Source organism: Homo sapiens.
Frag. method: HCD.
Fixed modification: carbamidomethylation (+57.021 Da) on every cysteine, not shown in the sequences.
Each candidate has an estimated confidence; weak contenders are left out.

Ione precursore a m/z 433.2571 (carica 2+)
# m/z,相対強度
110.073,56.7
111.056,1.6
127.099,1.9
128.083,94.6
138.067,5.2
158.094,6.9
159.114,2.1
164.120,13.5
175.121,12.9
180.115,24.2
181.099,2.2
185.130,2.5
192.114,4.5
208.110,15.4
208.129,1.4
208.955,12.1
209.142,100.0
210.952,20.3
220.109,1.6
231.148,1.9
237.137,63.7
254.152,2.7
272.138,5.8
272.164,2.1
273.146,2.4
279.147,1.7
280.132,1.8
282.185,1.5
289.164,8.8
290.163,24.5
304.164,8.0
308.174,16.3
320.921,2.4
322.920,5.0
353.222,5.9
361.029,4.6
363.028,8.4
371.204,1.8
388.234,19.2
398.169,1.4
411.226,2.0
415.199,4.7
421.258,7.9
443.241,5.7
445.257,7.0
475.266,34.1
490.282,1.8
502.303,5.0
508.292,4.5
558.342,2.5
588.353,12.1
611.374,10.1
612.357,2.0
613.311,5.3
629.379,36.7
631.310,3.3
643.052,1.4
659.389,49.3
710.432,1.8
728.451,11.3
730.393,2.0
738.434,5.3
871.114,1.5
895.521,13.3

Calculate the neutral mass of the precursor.
Evaluating 2 × (m/z − 1.00728) gives 864.500 Da.

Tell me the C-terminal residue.
R, arginine.

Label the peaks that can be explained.
175.121	y(1)+ +R
289.164	y(2)+ +N
445.257	y(3)+ +R
558.342	y(4)+ +L
629.379	y(5)+ +A
728.451	y(6)+ +V
237.137	b(2)+ +HV
308.174	b(3)+ +A
421.258	b(4)+ +L
158.094	y(1)-NH3+
272.138	y(2)-NH3+
612.357	y(5)-NH3+
290.163	b(3)-H2O+
209.142	a(2)+
185.130	int AL
110.073	immonium H

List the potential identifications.
HVALRNR (0.90)

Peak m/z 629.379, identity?
What appears at m/z 629.379 is y(5)+, namely the last 5 residues (ALRNR), charge 1+.

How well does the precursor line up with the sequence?
The mass error is -5.3 ppm, as the calculated m/z is 433.2594.